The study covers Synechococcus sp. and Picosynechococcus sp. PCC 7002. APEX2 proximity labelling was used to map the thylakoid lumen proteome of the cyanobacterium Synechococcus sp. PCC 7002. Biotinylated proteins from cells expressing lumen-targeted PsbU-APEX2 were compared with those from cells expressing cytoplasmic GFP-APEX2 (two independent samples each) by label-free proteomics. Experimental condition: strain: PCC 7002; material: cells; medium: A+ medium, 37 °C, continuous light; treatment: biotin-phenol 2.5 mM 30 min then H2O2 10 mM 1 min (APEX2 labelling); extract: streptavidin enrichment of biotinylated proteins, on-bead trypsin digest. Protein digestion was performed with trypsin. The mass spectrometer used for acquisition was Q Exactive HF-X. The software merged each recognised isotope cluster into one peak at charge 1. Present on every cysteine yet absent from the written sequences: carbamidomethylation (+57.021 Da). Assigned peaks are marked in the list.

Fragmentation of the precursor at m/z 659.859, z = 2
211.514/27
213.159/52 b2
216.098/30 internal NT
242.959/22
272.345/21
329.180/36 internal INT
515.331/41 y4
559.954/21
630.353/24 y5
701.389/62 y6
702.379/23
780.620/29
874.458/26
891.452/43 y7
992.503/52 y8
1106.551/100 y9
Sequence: VINTW[Trp->Kynurenin]ADILNR (prob. 0.65); or VINTW[Trp->Kynurenin]ADIINR (prob. 0.10); or VLNTW[Trp->Kynurenin]ADILNR (prob. 0.10)